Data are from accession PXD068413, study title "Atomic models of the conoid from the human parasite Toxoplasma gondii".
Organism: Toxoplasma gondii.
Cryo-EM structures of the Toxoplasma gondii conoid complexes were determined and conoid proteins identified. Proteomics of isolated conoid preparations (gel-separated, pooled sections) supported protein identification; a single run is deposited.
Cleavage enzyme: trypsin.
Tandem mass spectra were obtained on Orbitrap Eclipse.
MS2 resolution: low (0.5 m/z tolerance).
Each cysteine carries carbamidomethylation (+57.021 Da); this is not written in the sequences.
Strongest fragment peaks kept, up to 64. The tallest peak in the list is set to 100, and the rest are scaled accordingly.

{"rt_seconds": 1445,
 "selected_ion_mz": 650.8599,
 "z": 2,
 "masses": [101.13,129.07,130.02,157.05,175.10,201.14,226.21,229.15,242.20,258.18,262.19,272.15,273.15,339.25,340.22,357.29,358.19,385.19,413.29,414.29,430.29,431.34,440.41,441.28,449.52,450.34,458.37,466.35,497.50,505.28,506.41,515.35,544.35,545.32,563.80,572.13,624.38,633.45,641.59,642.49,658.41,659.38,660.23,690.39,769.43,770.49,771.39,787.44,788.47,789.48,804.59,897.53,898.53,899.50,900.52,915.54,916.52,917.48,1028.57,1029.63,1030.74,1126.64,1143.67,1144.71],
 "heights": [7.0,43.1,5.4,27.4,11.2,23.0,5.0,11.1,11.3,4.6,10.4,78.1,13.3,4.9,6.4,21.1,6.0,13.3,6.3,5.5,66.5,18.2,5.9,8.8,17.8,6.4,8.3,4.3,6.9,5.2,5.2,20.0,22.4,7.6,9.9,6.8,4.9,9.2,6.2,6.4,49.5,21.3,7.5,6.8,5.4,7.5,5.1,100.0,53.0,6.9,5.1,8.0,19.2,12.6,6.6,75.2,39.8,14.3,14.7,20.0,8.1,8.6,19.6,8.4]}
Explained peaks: 175.10 -> y1, 804.59 -> y7, 572.13 -> y10(2+), 497.50 -> b5, 1126.64 -> b11, 157.05 -> y1-H2O, 787.44 -> y7-NH3, 915.54 -> y8-NH3, 272.15 -> y2 or b3, 515.35 -> y9(2+) or b10(2+), 1029.63 -> y9 or b10, 788.47 -> y7-NH3+i, 916.52 -> y8-NH3+i
Best match: GTIPQNPHLAPR
Certainty: very low
Lower-ranked matches: GTLPQNPHLAPR (very low); QRVEELQRSR (very low)
Observed mass: 1299.705 Da